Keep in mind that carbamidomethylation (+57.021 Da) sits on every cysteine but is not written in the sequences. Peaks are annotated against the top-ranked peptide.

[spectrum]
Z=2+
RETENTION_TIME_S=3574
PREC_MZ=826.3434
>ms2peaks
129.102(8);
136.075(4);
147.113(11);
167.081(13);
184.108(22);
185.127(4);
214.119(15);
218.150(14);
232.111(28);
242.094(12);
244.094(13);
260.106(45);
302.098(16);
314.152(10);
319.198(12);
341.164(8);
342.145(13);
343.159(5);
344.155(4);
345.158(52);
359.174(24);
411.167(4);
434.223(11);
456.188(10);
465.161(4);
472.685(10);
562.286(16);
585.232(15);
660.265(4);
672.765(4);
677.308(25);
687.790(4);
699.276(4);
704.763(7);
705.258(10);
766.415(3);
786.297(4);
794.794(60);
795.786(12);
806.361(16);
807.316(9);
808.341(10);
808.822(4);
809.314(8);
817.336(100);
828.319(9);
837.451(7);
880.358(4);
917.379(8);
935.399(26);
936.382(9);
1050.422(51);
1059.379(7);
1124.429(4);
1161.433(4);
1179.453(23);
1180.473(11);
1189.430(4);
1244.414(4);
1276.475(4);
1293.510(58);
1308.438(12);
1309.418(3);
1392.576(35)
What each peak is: 817.336 is precursor-H2O++, 1293.510 is y11, 345.158 is int. MVN, 1050.422 is y9, 260.106 is b2, 1392.576 is y12, 232.111 is a2, 935.399 is y8, 677.308 is y6, 359.174 is b3, 1179.453 is y10, 806.361 is y7, 562.286 is y5, 214.119 is int. VN, 585.232 is b5-NH3, 218.150 is y2, 342.145 is b3-NH3, 244.094 is int. NE, 319.198 is y3, 242.094 is b2-H2O, 434.223 is y4, 147.113 is y1, 456.188 is b4-NH3, 828.319 is b7-H2O, 129.102 is y1-H2O, 917.379 is y8-H2O, 341.164 is b3-H2O, 343.159 is int. VNE, 699.276 is b6-H2O, 1276.475 is y11-NH3, 687.790 is y12-H2O++
Hits:
1) QMVNEDEEN(+0.98)QDTAK	probable
Formula: C64H102N18O31S
Calculated mass: 1650.6679 Da
Mass error: +2.6 ppm
Share of listed intensity explained: 70%
Bonds covered: 12 of 13
From protein: Nexilin (NEXN, Q0ZGT2)
Location: 287-300
Protein's organism: Homo sapiens
Observed mass: 1650.672 Da

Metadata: The sample derives from Homo sapiens. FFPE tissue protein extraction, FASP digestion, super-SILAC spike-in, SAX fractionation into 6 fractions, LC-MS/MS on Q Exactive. Sample details: material: FFPE prostate tissue; extract: whole cell protein extract; method: super-SILAC spike-in, SAX fractionation, Q Exactive. Protease: trypsin. Fragmentation was done with HCD.